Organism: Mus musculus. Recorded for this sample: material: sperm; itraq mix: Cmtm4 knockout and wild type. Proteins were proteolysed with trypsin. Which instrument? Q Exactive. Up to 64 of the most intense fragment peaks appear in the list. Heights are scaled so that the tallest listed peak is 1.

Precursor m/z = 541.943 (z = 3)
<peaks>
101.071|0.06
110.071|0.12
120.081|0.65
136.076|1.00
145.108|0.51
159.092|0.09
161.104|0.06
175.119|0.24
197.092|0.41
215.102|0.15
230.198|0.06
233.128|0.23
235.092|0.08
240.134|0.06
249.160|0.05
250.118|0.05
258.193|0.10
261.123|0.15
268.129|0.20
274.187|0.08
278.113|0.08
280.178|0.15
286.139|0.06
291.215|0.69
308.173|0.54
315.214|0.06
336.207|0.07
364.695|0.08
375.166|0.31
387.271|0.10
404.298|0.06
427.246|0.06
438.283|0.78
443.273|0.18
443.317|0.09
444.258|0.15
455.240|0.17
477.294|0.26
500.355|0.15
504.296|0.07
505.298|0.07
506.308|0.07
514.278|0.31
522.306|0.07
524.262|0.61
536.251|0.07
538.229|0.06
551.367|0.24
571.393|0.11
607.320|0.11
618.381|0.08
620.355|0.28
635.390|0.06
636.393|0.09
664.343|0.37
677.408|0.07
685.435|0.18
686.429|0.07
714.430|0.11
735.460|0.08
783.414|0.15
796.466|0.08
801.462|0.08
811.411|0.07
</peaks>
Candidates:
  [Acetyl]-ATAPYNYSYIFK[iTRAQ4plex] (confidence 0.99)
PTMs: acetylation on the N-terminus and an iTRAQ 4-plex tag on K12 | Theoretical neutral mass: 1622.8102 Da | Explained intensity: 45% | Cleavages seen: 7 of 11 | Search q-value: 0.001 | Protein match: Ras-related protein Rab-14 (Rab14, Q91V41) | Species: Mus musculus | Observed mass: 1622.807 Da | Order not fixed by the main ion series: A1-T2, P4-Y7
Assignments:
ion	m/z
immonium Y	136.08
y2	438.28
y1	291.22
immonium F	120.08
tag ion	145.11
b2-H2O	197.09
internal PYN	375.17
y3	551.37
b3-H2O	268.13
b2	215.10
y4	714.43
y5	801.46
y1-NH3	274.19
b3	286.14
internal PYNY	538.23